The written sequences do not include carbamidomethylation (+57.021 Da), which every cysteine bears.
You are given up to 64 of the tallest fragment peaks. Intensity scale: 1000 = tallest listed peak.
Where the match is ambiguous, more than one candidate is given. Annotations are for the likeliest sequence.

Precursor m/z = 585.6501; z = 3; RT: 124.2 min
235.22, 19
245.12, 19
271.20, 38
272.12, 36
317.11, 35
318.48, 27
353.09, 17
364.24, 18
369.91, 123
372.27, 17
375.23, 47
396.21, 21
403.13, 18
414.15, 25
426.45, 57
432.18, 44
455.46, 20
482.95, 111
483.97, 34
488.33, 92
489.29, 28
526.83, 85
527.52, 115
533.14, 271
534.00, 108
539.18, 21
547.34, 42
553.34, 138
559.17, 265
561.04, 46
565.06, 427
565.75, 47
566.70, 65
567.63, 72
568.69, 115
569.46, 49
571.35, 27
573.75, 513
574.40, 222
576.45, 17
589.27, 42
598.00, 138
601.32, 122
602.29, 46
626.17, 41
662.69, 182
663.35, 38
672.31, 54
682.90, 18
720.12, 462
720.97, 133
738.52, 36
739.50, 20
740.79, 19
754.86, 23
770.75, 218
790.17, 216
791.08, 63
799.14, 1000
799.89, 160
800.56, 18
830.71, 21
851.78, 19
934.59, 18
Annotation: 375.23 (y(3) +VTR), 488.33 (y(4) +I), 601.32 (y(5) +I), 738.52 (y(6) +H), 369.91 (y(6)++), 482.95 (y(8)++ +LI), 598.00 (y(10)++ +ET), 662.69 (y(11)++ +E), 720.12 (y(12)++ +D), 770.75 (y(13)++ +T), 799.14 (y(14)++ +G), 317.11 (b(4)), 432.18 (b(5) +D), 396.21 (b(8)++ +EET), 414.15 (b(5)-H2O), 568.69 (b(11)-H2O++), 489.29 (y(4) iso1), 602.29 (y(5) iso1), 739.50 (y(6) iso1)
Potential peptides:
  GTGTDEETLIHIIVTR [0.99]
Mods: none; Elemental formula: C75H127N21O27; Intensity explained: 43%; Backbone bonds with an ion: 10 of 15; Measured neutral mass: 1753.928 Da

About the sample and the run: This sample is of Canis lupus familiaris origin. Experimental condition: strain: MDCK; material: extracellular vesicles from conditioned medium; medium: MEM with 5% exosome-depleted FBS; extract: ultracentrifugation pellet, tryptic digest. Enzymatic digestion was performed using trypsin. Measurements were performed with LTQ Orbitrap Elite as the instrument. The fragment scans are low resolution (about ±0.5 m/z).